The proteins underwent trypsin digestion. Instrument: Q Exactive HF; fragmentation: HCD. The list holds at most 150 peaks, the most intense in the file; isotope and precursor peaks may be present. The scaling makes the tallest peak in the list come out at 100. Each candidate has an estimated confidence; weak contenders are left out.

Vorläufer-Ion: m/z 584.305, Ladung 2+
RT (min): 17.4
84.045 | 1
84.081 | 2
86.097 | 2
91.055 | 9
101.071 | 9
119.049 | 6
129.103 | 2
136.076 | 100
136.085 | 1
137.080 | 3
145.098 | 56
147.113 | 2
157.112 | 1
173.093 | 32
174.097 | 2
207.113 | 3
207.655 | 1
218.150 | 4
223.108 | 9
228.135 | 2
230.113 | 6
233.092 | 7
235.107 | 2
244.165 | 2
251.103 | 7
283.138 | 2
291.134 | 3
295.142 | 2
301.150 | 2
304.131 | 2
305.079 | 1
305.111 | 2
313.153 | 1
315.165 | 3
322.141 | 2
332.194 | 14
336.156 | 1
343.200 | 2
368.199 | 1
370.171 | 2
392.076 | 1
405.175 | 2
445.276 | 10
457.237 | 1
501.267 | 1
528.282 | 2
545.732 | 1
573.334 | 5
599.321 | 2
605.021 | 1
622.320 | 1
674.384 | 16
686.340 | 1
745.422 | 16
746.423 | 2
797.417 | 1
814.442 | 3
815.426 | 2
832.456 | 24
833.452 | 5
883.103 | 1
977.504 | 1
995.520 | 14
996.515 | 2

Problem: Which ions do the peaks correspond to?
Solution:
- 84.05: imm(Q-NH3)
- 84.08: imm(K-NH3)
- 86.10: imm(L/I)
- 101.07: imm(Q)
- 129.10: y1-H2O+
- 136.08: imm(Y)
- 137.08: imm(Y) 13C
- 145.10: a2+
- 147.11: y1+
- 173.09: b2+
- 174.10: b2+ 13C
- 207.11: internal AY-CO
- 218.15: y2+
- 223.11: internal YS-CO
- 228.14: internal LN
- 230.11: internal TQ
- 233.09: internal YS-H2O
- 235.11: internal AY
- 251.10: internal YS
- 283.14: internal ATQ-H2O
- 301.15: internal ATQ
- 304.13: internal AYS-H2O
- 315.17: y3-NH3+
- 322.14: internal AYS
- 332.19: y3+
- 336.16: b3+
- 343.20: internal TQL
- 405.18: b4-H2O+
- 445.28: y4+
- 573.33: y5+
- 674.38: y6+
- 745.42: y7+
- 746.42: y7+ 13C
- 814.44: y8-H2O+
- 815.43: y8-NH3+
- 832.46: y8+
- 833.45: y8+ 13C
- 977.50: y9-H2O+
- 995.52: y9+
- 996.52: y9+ 13C

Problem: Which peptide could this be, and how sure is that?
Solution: TAYSATQLNAK, 0.99